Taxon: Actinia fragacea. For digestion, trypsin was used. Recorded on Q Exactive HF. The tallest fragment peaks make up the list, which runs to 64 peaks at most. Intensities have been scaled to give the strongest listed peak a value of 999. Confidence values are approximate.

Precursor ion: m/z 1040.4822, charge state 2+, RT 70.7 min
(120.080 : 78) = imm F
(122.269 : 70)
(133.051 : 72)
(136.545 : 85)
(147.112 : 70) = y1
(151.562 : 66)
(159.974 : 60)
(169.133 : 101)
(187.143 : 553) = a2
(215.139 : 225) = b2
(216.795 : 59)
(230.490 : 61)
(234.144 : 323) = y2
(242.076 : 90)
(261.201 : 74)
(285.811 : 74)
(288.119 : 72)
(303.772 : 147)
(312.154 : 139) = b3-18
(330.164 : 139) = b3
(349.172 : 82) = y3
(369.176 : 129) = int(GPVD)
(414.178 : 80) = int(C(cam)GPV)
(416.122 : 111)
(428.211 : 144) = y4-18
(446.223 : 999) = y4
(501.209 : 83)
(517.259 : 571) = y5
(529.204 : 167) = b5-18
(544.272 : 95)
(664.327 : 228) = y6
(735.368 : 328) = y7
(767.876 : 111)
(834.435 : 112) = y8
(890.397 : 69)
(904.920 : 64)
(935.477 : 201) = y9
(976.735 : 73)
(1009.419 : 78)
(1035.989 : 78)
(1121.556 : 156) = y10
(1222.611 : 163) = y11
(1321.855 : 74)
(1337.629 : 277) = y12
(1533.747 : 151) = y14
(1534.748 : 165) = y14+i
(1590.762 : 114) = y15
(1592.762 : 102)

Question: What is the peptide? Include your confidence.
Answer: TIDC(cam)GPVDTWTVAFAPDSK, probable

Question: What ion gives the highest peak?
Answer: The identity of the m/z 446.223 peak is y4: the last 4 residues (PDSK), charge 1+.

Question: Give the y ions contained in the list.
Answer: y1, y2, y3, y4, y5, y6, y7, y8, y9, y10, y11, y12, y14 and y15.

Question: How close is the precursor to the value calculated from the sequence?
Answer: That is an error of -5.8 ppm, since the calculated m/z is 1040.4882.

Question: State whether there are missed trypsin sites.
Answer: None were missed.